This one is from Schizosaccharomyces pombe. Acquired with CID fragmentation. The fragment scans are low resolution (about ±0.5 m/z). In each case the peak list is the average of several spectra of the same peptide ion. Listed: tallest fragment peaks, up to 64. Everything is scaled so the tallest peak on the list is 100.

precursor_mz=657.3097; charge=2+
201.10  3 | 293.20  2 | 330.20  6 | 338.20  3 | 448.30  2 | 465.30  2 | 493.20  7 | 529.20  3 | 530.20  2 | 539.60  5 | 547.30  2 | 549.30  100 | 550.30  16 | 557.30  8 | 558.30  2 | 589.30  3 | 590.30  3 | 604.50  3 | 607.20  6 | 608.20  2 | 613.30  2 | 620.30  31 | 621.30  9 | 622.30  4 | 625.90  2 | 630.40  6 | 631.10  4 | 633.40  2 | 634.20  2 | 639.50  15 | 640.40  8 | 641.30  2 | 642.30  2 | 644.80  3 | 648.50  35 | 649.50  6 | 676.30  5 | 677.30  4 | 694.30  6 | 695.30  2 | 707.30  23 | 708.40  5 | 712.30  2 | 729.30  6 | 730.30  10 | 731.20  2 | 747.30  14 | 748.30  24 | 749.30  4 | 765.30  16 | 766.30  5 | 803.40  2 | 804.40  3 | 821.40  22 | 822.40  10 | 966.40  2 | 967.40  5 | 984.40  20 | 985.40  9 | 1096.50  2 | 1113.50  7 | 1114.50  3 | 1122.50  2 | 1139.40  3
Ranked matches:
1. SLEYNSAPNYR, probability 99%
Elemental formula: C57H84N16O20 | Matched intensity: 80% | Cleavages seen: 8 of 10 | Protein match: Probable ketol-acid reductoisomerase, mitochondrial (ilv5, P78827) | Taxon: Schizosaccharomyces pombe
Explained peaks:
  201.10 b2
  330.20 b3
  338.20 y2
  493.20 b4
  549.30 y4
  550.30 y4 13C
  557.30 y9++
  589.30 b5-H2O
  607.20 b5
  608.20 b5 13C
  620.30 y5
  621.30 y5 13C
  648.50 parent-H2O++
  676.30 b6-H2O
  694.30 b6
  695.30 b6 13C
  707.30 y6
  708.40 y6 13C
  747.30 b7-H2O
  748.30 b7-NH3
  749.30 b7-NH3 13C
  765.30 b7
  766.30 b7 13C
  803.40 y7-H2O
  804.40 y7-NH3
  821.40 y7
  822.40 y7 13C
  966.40 y8-H2O
  967.40 y8-NH3
  984.40 y8
  985.40 y8 13C
  1113.50 y9
  1114.50 y9 13C
  1122.50 b10-NH3
  1139.40 b10